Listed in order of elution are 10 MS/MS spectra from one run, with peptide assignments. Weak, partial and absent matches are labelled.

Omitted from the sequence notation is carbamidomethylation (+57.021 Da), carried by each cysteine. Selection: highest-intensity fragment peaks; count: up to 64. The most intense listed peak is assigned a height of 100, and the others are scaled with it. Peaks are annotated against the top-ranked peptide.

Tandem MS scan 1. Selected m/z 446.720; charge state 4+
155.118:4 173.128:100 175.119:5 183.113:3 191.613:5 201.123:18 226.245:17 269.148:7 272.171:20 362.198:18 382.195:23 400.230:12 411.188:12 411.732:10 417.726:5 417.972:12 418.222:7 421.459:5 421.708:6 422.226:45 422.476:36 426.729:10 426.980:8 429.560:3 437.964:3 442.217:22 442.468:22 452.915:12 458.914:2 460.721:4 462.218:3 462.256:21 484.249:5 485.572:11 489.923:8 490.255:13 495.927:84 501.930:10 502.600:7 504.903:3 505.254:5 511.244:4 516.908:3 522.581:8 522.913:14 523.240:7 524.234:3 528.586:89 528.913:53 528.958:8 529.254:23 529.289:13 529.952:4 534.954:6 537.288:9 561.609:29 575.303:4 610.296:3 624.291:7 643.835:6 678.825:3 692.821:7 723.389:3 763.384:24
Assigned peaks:
| m/z | ion |
|---|---|
| 175.119 | y1 +R |
| 272.171 | y2 +P |
| 400.230 | y3 +Q |
| 537.288 | y4 +H |
| 269.148 | y4^2+ |
| 763.384 | y6 +PE |
| 382.195 | y6^2+ |
| 485.572 | y11^3+ |
| 528.586 | y12^3+ +E |
| 561.609 | y13^3+ +V |
| 421.459 | y13^4+ |
| 201.123 | b2 +TV |
| 460.721 | b7^2+ |
| 511.244 | b8^2+ +T |
| 624.291 | b10^2+ +PE |
| 692.821 | b11^2+ +H |
| 462.218 | b11^3+ |
| 504.903 | b12^3+ +Q |
| 183.113 | b2-H2O |
| 411.732 | b7-H3PO4^2+ |
| 462.256 | b8-H3PO4^2+ |
| 575.303 | b10-H3PO4^2+ |
| 643.835 | b11-H3PO4^2+ |
| 173.128 | a2 |
| 422.226 | prec-H3PO4^4+ |
| 442.217 | prec-H2O^4+ |
| 442.468 | prec-NH3^4+ |
| 484.249 | internal RTPE |
| 421.708 | y13^4+ M+1 |
| 422.476 | prec-H3PO4^4+ M+1 |
Match: TVET[+79.9663]RPRTPEHQPR 0.85 or TVETRPRT[+79.9663]PEHQPR 0.10 or T[+79.9663]VETRPRTPEHQPR 0.05
Modifications: phosphorylation on T4
Stretches of unproven order: T4-R7, P9-E10

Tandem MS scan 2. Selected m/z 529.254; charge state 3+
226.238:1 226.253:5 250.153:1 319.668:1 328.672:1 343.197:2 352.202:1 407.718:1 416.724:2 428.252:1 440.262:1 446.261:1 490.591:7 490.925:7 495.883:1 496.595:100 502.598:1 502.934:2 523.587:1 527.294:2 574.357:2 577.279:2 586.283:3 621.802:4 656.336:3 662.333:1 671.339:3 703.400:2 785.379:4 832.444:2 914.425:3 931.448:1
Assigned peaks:
| m/z | ion |
|---|---|
| 446.261 | y4 |
| 574.357 | y5 +K |
| 703.400 | y6 +E |
| 352.202 | y6^2+ |
| 832.444 | y7 +E |
| 416.724 | y7^2+ |
| 428.252 | y4-H2O |
| 343.197 | y6-H2O^2+ |
| 407.718 | y7-H2O^2+ |
| 440.262 | b4-H3PO4 |
| 527.294 | b5-H3PO4 |
| 656.336 | b6-H3PO4 |
| 328.672 | b6-H3PO4^2+ |
| 785.379 | b7-H3PO4 |
| 914.425 | b8-H3PO4 |
| 586.283 | b10-H3PO4^2+ |
| 621.802 | b11-H3PO4^2+ |
| 671.339 | b12-H3PO4^2+ |
| 496.595 | prec-H3PO4^3+ |
Match: RTLS[+79.9663]SEEEKEAVK 0.50 or RTLSS[+79.9663]EEEKEAVK 0.30 or RT[+79.9663]LSSEEEKEAVK 0.15

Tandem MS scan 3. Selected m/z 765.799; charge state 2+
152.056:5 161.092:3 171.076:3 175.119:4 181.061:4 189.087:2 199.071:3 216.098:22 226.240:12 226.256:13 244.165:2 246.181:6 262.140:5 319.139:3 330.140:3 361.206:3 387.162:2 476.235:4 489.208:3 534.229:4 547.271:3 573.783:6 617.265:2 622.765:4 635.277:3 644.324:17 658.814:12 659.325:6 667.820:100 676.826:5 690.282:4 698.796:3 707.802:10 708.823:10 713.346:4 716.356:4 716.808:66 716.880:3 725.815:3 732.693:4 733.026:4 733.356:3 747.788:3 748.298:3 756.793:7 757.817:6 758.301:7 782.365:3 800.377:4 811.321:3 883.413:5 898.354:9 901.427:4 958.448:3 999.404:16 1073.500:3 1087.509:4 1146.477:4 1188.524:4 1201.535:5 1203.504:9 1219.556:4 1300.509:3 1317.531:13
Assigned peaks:
| m/z | ion |
|---|---|
| 262.140 | y2 +DK |
| 189.087 | b2 +ST |
| 622.765 | y11-H3PO4^2+ |
| 171.076 | b2-H2O |
| 161.092 | a2 |
| 716.808 | prec-H3PO4^2+ |
| 756.793 | prec-H2O^2+ |
Match: STAS[+79.9663]S[+79.9663]DRFSGLDK 0.10 or S[+79.9663]TASSDRFS[+79.9663]GLDK 0.10 or S[+79.9663]TASS[+79.9663]DRFSGLDK 0.10 or STAS[+79.9663]SDRFS[+79.9663]GLDK 0.10

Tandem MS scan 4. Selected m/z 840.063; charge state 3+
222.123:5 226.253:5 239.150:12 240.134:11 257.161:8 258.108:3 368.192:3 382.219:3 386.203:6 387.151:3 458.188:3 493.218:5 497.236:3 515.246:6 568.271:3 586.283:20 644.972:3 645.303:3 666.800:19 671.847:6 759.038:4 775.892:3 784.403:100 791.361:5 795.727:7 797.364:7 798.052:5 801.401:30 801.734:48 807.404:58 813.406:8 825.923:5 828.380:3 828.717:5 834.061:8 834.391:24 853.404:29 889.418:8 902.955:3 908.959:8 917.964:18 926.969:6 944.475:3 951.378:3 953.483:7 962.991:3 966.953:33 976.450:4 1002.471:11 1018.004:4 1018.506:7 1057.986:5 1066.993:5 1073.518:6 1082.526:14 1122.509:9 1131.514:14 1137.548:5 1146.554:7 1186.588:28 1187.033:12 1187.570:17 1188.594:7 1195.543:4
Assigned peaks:
| m/z | ion |
|---|---|
| 493.218 | y4 |
| 889.418 | y8 |
| 976.450 | y9 +S |
| 1186.588 | y11 +PL |
| 671.847 | y12^2+ +R |
| 784.403 | y14^2+ +PQ |
| 966.953 | y17^2+ +PST[+79.9663] |
| 1002.471 | y18^2+ +A |
| 1066.993 | y19^2+ +E |
| 1131.514 | y20^2+ +E |
| 1195.543 | y21^2+ +Q |
| 797.364 | y21^3+ |
| 257.161 | b2 +KQ |
| 386.203 | b3 +E |
| 515.246 | b4 +E |
| 586.283 | b5 +A |
| 951.378 | b8 +PST[+79.9663] |
| 666.800 | b11^2+ +PQR |
| 775.892 | y14-NH3^2+ |
| 825.923 | y15-H3PO4^2+ |
| 917.964 | y17-H3PO4^2+ |
| 953.483 | y18-H3PO4^2+ |
| 1018.004 | y19-H3PO4^2+ |
| 1057.986 | y19-H2O^2+ |
| 1082.526 | y20-H3PO4^2+ |
| 1122.509 | y20-H2O^2+ |
| 1146.554 | y21-H3PO4^2+ |
| 1187.033 | y21-NH3^2+ |
| 239.150 | b2-H2O |
| 240.134 | b2-NH3 |
| 368.192 | b3-H2O |
| 497.236 | b4-H2O |
| 568.271 | b5-H2O |
| 853.404 | b8-H3PO4 |
| 807.404 | prec-H3PO4^3+ |
| 834.061 | prec-H2O^3+ |
| 834.391 | prec-NH3^3+ |
| 258.108 | internal QE |
| 382.219 | internal PQR |
| 387.151 | internal QEE |
| 458.188 | internal QEEA |
| 1018.506 | y19-H3PO4^2+ M+1 |
Match: KQEEAPST[+79.9663]PQRPLSPLGEACSR 0.95
Modifications: phosphorylation on T8
Stretches of unproven order: P6-T8, P9-Q10, P12-L13, P15-E18, A19-R22

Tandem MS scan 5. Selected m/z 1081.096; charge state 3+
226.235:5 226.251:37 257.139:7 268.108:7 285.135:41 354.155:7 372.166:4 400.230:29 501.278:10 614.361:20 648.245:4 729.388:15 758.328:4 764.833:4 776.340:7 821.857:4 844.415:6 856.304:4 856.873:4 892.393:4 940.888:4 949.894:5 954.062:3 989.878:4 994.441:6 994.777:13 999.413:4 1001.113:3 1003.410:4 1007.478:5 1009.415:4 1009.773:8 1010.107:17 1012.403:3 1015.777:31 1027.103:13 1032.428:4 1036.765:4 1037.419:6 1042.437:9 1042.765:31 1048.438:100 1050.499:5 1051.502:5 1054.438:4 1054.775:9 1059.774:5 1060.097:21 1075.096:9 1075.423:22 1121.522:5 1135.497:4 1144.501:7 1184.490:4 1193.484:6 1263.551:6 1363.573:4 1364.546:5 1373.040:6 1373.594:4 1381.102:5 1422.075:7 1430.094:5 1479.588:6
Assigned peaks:
| m/z | ion |
|---|---|
| 400.230 | y3 +PQR |
| 501.278 | y4 +T |
| 614.361 | y5 +L |
| 729.388 | y6 +D |
| 844.415 | y7 +D |
| 1007.478 | y8 +Y |
| 1121.522 | y9 +N |
| 989.878 | y16^2+ |
| 285.135 | b2 +FH |
| 372.166 | b3 +S |
| 648.245 | b5 +M[+15.9949]E |
| 776.340 | b6 +K |
| 1263.551 | b10 |
| 764.833 | b12^2+ +HQ |
| 821.857 | b13^2+ +N |
| 940.888 | y16-H3PO4^2+ |
| 1184.490 | y20-H3PO4^2+ |
| 1430.094 | y24-H3PO4^2+ |
| 354.155 | b3-H2O |
| 758.328 | b6-H2O |
| 257.139 | a2 |
| 1048.438 | prec-H3PO4^3+ |
| 1075.096 | prec-H2O^3+ |
| 1075.423 | prec-NH3^3+ |
Match: FHSM[+15.9949]EKPQFDHQNSS[+79.9663]GS[+79.9663]NYDDLTPQR 0.40 or FHSM[+15.9949]EKPQFDHQNS[+79.9663]S[+79.9663]GSNYDDLTPQR 0.30 or FHSM[+15.9949]EKPQFDHQNS[+79.9663]SGS[+79.9663]NYDDLTPQR 0.30

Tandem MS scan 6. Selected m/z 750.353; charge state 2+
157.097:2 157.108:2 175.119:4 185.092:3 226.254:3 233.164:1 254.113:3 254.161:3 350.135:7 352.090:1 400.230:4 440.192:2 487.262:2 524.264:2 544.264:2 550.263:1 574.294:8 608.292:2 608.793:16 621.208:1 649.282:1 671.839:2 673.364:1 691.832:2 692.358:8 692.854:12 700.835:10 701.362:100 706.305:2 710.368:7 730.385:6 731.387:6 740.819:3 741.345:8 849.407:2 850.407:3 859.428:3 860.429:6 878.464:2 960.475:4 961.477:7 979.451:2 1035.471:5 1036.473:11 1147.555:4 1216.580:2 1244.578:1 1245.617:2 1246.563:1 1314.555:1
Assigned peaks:
| m/z | ion |
|---|---|
| 175.119 | y1 +R |
| 524.264 | y3 +WY |
| 1246.563 | y9 |
| 254.161 | b2 +RP |
| 157.108 | y1-H2O |
| 1245.617 | y10-H3PO4 |
| 878.464 | b8-H3PO4 |
| 701.362 | prec-H3PO4^2+ |
| 741.345 | prec-H2O^2+ |
Match: RPFLHTGS[+79.9663]WYR 0.45 or RPFLHT[+79.9663]GSWYR 0.25 or RPFIHT[+79.9663]GSWYR 0.25

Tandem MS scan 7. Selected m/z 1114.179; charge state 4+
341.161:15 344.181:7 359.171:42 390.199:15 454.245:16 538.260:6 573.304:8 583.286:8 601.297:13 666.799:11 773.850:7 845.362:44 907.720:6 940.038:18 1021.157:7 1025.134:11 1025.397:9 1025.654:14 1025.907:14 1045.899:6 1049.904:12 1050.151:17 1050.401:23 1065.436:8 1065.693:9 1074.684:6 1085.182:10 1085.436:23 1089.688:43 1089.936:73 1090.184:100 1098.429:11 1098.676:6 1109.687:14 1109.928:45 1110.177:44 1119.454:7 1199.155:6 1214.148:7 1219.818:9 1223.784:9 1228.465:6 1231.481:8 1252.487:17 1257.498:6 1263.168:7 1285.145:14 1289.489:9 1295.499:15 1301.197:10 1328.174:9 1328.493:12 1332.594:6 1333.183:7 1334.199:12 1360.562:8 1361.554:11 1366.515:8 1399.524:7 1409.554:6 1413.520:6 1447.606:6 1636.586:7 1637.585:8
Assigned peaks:
| m/z | ion |
|---|---|
| 390.199 | y4 |
| 845.362 | y8 |
| 1332.594 | y12 |
| 666.799 | y12^2+ |
| 1447.606 | y13 +D |
| 773.850 | y14^2+ +V |
| 1409.554 | y24^2+ |
| 940.038 | y24^3+ |
| 1285.145 | y33^3+ |
| 1328.174 | y34^3+ +E |
| 1399.524 | y36^3+ +TL |
| 1049.904 | y36^4+ |
| 359.171 | b3 +AWT |
| 601.297 | b5 +LE |
| 1636.586 | b14 |
| 1360.562 | y24-H3PO4^2+ |
| 341.161 | b3-H2O |
| 454.245 | b4-H2O |
| 583.286 | b5-H2O |
| 573.304 | a5 |
| 1089.688 | prec-H3PO4^4+ |
| 1109.687 | prec-H2O^4+ |
| 1109.928 | prec-NH3^4+ |
| 344.181 | internal TLE |
| 1050.151 | y36^4+ M+1 |
| 1050.401 | y36^4+ M+2 |
| 1089.936 | prec-H3PO4^4+ M+1 |
| 1090.184 | prec-H3PO4^4+ M+2 |
| 1110.177 | prec-NH3^4+ M+1 |
| 1637.585 | b14 M+1 |
Match: AWTLEGES[+79.9663]DDEEGHPEEKS[+79.9663]ETEM[+15.9949]DVDEETKPENDGDAK 0.45 or AWTLEGES[+79.9663]DDEEGHPEEKSET[+79.9663]EM[+15.9949]DVDEETKPENDGDAK 0.40

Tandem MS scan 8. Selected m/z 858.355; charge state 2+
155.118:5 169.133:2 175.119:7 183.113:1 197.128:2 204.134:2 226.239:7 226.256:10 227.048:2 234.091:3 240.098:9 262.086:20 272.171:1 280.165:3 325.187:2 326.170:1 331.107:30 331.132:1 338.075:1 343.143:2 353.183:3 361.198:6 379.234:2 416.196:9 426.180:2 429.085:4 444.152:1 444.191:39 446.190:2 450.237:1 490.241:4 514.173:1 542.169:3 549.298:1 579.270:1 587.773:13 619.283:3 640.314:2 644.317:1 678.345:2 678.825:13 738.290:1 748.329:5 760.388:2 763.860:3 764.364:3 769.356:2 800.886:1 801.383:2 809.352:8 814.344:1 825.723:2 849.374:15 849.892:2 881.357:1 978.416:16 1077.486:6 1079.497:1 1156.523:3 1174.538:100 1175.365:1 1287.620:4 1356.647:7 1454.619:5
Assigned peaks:
| m/z | ion |
|---|---|
| 175.119 | y1 +R |
| 361.198 | y2 +W |
| 490.241 | y3 +E |
| 619.283 | y4 +E |
| 748.329 | y5 +E |
| 849.374 | y6 +T |
| 978.416 | y7 +E |
| 1077.486 | y8 +V |
| 1174.538 | y9 +P |
| 587.773 | y9^2+ |
| 1287.620 | y10 +L |
| 644.317 | y10^2+ |
| 1454.619 | y11 +S[+79.9663] |
| 262.086 | b2 +TC |
| 429.085 | b3 +S[+79.9663] |
| 542.169 | b4 +L |
| 738.290 | b6 +PV |
| 1156.523 | y9-H2O |
| 1356.647 | y11-H3PO4 |
| 678.825 | y11-H3PO4^2+ |
| 331.107 | b3-H3PO4 |
| 444.191 | b4-H3PO4 |
| 640.314 | b6-H3PO4 |
| 769.356 | b7-H3PO4 |
| 234.091 | a2 |
| 514.173 | a4 |
| 169.133 | internal PV-CO |
| 197.128 | internal PV |
| 326.170 | internal PVE |
Match: TCS[+79.9663]LPVETEEEWR 0.99
Modifications: phosphorylation on S3
Stretches of unproven order: T1-C2

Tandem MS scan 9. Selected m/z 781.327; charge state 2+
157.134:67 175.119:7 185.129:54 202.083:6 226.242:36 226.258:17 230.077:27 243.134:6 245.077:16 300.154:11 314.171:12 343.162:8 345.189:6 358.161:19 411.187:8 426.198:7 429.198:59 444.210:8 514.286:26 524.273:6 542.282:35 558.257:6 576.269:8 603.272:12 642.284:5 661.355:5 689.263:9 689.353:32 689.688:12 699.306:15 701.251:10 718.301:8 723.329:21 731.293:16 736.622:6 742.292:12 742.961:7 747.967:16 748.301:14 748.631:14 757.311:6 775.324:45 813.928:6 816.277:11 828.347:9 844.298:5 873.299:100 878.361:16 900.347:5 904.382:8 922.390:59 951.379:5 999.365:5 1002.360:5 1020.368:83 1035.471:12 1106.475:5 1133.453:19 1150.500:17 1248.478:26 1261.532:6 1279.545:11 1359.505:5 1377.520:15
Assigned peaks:
| m/z | ion |
|---|---|
| 175.119 | y1 +R |
| 701.251 | y5 |
| 816.277 | y6 +D |
| 873.299 | y7 +G |
| 1020.368 | y8 +F |
| 1133.453 | y9 +L |
| 1248.478 | y10 +D |
| 1377.520 | y11 +E |
| 689.263 | y11^2+ |
| 185.129 | b2 +AL |
| 314.171 | b3 +E |
| 429.198 | b4 +D |
| 542.282 | b5 +L |
| 689.353 | b6 +F |
| 345.189 | y3-H3PO4 |
| 603.272 | y5-H3PO4 |
| 718.301 | y6-H3PO4 |
| 775.324 | y7-H3PO4 |
| 922.390 | y8-H3PO4 |
| 1002.360 | y8-H2O |
| 1035.471 | y9-H3PO4 |
| 1150.500 | y10-H3PO4 |
| 1279.545 | y11-H3PO4 |
| 1359.505 | y11-H2O |
| 411.187 | b4-H2O |
| 524.273 | b5-H2O |
| 157.134 | a2 |
| 514.286 | a5 |
| 661.355 | a6 |
| 243.134 | internal LE |
| 245.077 | internal ED |
| 358.161 | internal LED |
Match: ALEDLFGDEETS[+79.9663]R 0.65 or ALEDLFGDEET[+79.9663]SR 0.30

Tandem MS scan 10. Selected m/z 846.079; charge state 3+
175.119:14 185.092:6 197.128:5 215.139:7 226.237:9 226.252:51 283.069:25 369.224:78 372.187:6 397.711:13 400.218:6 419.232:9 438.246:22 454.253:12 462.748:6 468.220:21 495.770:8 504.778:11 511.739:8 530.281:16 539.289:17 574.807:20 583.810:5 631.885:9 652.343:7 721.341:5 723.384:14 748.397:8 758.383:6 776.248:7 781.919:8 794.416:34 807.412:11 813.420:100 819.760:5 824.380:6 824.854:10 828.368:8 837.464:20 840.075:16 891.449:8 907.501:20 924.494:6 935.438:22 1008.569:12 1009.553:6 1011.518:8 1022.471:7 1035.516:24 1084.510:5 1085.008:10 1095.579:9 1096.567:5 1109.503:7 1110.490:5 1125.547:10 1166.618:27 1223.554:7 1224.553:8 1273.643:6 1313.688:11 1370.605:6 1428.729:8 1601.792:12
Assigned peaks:
| m/z | ion |
|---|---|
| 175.119 | y1 +R |
| 369.224 | y3 +PP |
| 935.438 | y8 |
| 1022.471 | y9 +S |
| 511.739 | y9^2+ |
| 1109.503 | y10 +S |
| 1223.554 | y11 +N |
| 1370.605 | y12 +F |
| 468.220 | b4 |
| 652.343 | b6 +AL |
| 723.384 | b7 +A |
| 794.416 | b8 +A |
| 397.711 | b8^2+ |
| 907.501 | b9 +L |
| 454.253 | b9^2+ |
| 504.778 | b10^2+ +T |
| 1095.579 | b11 +S |
| 1166.618 | b12 +A |
| 583.810 | b12^2+ |
| 1313.688 | b13 +F |
| 1601.792 | b16 +NSS |
| 1084.510 | b21^2+ |
| 438.246 | y4-H3PO4 |
| 837.464 | y8-H3PO4 |
| 419.232 | y8-H3PO4^2+ |
| 924.494 | y9-H3PO4 |
| 462.748 | y9-H3PO4^2+ |
| 1011.518 | y10-H3PO4 |
| 495.770 | b10-H2O^2+ |
| 539.289 | b11-H2O^2+ |
| 574.807 | b12-H2O^2+ |
| 1035.516 | b21-H3PO4^2+ |
| 813.420 | prec-H3PO4^3+ |
| 840.075 | prec-H2O^3+ |
| 185.092 | internal SP |
| 197.128 | internal LT-H2O |
| 215.139 | internal LT |
| 400.218 | internal PSSK |
| 1085.008 | b21^2+ M+1 |
| 1224.553 | y11 M+1 |
Match: [-17.0265]-QRAEALAALTSAFNSSPSSKS[+79.9663]PPR 0.95
Modifications: cyclisation to pyroglutamate on the N-terminus and phosphorylation on S21
Stretches of unproven order: Q1-E4, A5-L6, P17-S21

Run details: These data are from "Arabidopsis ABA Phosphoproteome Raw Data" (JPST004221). Sampled organism(s): Arabidopsis thaliana. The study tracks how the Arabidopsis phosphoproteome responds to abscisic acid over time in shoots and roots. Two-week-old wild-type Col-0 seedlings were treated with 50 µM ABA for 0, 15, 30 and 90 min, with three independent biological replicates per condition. Phosphopeptides enriched by HAMMOC (hydroxy acid-modified metal oxide chromatography); label-free quantification by data-dependent acquisition on a Q Exactive. Conditions of this sample: strain: Col-0; genotype: wild type; material: root; treatment: abscisic acid (ABA); dose: 50 µM; time: 0 min; extract: phosphopeptide enrichment (HAMMOC). The proteins underwent trypsin digestion. The instrument in this experiment was Q Exactive; ions were fragmented by HCD.